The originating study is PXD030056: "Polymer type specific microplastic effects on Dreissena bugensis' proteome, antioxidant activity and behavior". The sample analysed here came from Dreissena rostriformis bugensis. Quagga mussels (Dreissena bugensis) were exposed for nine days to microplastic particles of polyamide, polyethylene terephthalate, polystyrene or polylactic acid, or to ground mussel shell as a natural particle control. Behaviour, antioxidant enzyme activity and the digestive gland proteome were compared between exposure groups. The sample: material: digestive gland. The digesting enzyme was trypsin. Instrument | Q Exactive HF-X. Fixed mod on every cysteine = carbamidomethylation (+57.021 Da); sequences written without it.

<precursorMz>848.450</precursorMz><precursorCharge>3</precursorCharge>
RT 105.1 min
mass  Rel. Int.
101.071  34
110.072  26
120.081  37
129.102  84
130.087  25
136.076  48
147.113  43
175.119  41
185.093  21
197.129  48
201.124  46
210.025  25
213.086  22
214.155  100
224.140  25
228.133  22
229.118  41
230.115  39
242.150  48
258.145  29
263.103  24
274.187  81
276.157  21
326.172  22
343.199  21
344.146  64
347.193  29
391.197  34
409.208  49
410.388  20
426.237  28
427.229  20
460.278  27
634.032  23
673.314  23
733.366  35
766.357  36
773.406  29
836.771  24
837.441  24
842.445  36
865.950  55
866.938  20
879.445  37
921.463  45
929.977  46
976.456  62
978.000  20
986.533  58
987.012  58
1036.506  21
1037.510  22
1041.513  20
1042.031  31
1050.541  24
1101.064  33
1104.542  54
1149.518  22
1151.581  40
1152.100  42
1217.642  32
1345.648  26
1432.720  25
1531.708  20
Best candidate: QLTTQLQGLQTQLKNEGSDLAEK, probability 0.99
Modified residues: none
Elemental formula: C107H183N31O40
Monoisotopic mass: 2542.3239 Da
Intensity explained: 43%
Cleavages seen: 12 of 22
Ions assigned: 147.113 = y1 | 276.157 = y2 | 347.193 = y3 | 460.278 = y4 | 1432.720 = y13 | 837.441 = y15(2+) | 865.950 = y16(2+) | 929.977 = y17(2+) | 986.533 = y18(2+) | 1050.541 = y19(2+) | 1101.064 = y20(2+) | 1151.581 = y21(2+) | 242.150 = b2 | 343.199 = b3 | 129.102 = y1-H2O | 130.087 = y1-NH3 | 258.145 = y2-H2O | 921.463 = y17-NH3(2+) | 978.000 = y18-NH3(2+) | 1042.031 = y19-NH3(2+) | 224.140 = b2-H2O | 326.172 = b3-NH3 | 426.237 = b4-H2O | 101.071 = a1 | 214.155 = a2 | 842.445 = precursor-H2O(3+) | 427.229 = int QLQG